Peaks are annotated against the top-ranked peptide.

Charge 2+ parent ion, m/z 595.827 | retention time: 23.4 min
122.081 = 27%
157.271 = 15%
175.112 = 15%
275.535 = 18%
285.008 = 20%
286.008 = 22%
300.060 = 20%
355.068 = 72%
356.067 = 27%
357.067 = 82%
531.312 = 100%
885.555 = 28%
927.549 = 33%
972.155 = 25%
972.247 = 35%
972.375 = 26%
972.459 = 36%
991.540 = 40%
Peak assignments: y5 (531.31) | y9 (991.54) | y9-CH4SO (927.55)
Match: AQSM(ox)ILPSSLK
Confidence in the match: tentative

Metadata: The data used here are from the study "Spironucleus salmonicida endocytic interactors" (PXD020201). The origin of the sample is Spironucleus salmonicida. enzyme=trypsin. Acquisition was done on Orbitrap Fusion Lumos.